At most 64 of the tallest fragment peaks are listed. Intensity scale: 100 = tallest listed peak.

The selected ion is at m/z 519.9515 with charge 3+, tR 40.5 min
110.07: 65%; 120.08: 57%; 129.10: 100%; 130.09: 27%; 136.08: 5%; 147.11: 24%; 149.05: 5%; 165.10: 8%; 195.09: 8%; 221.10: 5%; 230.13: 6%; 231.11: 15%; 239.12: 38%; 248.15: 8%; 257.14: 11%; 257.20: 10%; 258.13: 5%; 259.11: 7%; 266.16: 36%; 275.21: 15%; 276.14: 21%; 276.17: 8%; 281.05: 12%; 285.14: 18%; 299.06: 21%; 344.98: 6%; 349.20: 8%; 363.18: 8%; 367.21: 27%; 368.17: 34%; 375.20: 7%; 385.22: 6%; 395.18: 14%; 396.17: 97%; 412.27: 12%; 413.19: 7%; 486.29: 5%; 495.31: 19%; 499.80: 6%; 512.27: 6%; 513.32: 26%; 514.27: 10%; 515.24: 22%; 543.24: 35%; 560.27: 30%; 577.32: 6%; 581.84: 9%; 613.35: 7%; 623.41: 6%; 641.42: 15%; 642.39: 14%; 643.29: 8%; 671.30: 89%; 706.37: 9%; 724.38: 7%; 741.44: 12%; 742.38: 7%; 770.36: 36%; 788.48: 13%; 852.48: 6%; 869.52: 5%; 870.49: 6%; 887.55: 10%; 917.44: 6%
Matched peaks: 147.11 is y1 +K; 275.21 is y2 +K; 412.27 is y3 +H; 513.32 is y4 +T; 641.42 is y5 +K; 788.48 is y6 +F; 887.55 is y7 +V; 581.84 is y9²⁺ +FQ; 259.11 is b2 +[Gln->pyro-Glu]-QF; 396.17 is b3 +H; 543.24 is b4 +F; 671.30 is b5 +Q; 770.36 is b6 +V; 917.44 is b7 +F; 706.37 is b11²⁺; 129.10 is y1-H2O; 130.09 is y1-NH3; 257.20 is y2-H2O; 495.31 is y4-H2O; 248.15 is y4-H2O²⁺; 623.41 is y5-H2O; 499.80 is y8-NH3²⁺; 514.27 is b8-H2O²⁺; 231.11 is a2; 368.17 is a3; 515.24 is a4; 221.10 is int TH-H2O; 239.12 is int TH; 257.14 is int FH-CO; 266.16 is int HK; 276.14 is int FQ; 276.17 is int FK; 285.14 is int FH; 349.20 is int KTH-H2O; 367.21 is int KTH; 375.20 is int FQV; 413.19 is int HFQ; 512.27 is int HFQV; 560.27 is int FHFQ; 110.07 is immonium H; 120.08 is immonium F
Best candidate: [Gln->pyro-Glu]-QFHFQVFKTHKK (99%)
Mods: cyclisation to pyroglutamate on the N-terminus; Molecular formula: C76H108N20O16; Calculated mass: 1556.8252 Da; Precursor mass error: +4.8 ppm; Bond coverage: 10 of 11; Species: Homo sapiens; Neutral mass: 1556.833 Da; Order taken from the database: Q1-F2

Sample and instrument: Organism: Homo sapiens. Fragmentation: HCD.